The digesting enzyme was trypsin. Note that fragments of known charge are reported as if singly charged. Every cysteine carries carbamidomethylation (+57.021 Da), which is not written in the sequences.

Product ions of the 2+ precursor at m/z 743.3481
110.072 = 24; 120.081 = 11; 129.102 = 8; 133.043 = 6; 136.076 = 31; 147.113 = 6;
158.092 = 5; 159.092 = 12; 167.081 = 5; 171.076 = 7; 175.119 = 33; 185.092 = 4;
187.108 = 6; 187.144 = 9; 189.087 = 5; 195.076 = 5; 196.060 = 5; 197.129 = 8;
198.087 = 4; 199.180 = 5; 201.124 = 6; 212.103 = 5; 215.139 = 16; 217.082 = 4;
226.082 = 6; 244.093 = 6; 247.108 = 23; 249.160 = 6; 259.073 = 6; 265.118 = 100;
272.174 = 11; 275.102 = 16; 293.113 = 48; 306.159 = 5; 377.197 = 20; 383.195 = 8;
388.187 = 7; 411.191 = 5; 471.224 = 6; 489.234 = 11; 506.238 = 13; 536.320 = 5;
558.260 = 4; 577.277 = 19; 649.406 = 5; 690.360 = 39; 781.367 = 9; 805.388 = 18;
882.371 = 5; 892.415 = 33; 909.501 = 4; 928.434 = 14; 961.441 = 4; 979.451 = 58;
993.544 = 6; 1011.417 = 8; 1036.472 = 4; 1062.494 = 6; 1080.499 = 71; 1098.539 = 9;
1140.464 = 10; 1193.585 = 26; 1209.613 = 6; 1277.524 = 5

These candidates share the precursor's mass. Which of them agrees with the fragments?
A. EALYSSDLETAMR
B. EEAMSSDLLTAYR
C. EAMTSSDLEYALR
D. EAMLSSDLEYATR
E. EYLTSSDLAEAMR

The answer is E.

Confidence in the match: confident, 99%
Matched peaks: 175.119 is y1 +R, 306.159 is y2 +M, 377.197 is y3 +A, 506.238 is y4 +E, 577.277 is y5 +A, 690.360 is y6 +L, 805.388 is y7 +D, 892.415 is y8 +S, 979.451 is y9 +S, 1080.499 is y10 +T, 1193.585 is y11 +L, 293.113 is b2 +EY, 158.092 is y1-NH3, 961.441 is y9-H2O, 1062.494 is y10-H2O, 275.102 is b2-H2O, 388.187 is b3-H2O, 489.234 is b4-H2O, 265.118 is a2, 171.076 is internal TS-H2O, 187.144 is internal LT-CO, 189.087 is internal TS, 197.129 is internal LT-H2O, 215.139 is internal LT, 136.076 is imm. Y